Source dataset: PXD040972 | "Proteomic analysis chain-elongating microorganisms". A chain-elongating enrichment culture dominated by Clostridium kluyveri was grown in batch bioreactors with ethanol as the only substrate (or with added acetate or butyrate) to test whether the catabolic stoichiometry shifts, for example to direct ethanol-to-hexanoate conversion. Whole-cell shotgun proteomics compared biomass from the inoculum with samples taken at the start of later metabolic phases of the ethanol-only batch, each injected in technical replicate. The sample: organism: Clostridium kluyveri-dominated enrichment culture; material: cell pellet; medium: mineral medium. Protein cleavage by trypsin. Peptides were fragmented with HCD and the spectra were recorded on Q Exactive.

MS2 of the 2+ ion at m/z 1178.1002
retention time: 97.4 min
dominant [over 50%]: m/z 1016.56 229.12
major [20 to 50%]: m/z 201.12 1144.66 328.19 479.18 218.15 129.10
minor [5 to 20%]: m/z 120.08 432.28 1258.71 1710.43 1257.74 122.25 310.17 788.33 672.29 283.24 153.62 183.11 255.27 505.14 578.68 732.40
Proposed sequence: EVVFDTDEYIKPGTTVETLAK
Certainty: highly likely, 90%
Chemical formula: C106H167N23O37 | Calculated mass: 2354.1893 Da | Error: -1.5 ppm | Cleavages seen: 7 of 20 | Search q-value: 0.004
Peaks accounted for: imm F (120.08) | y1-H2O (129.10) | a2 (201.12) | y2 (218.15) | b2 (229.12) | b3-H2O (310.17) | b3 (328.19) | y4 (432.28) | internal-FDTD (479.18) | y10 (1016.56) | y11 (1144.66) | y12 (1257.74)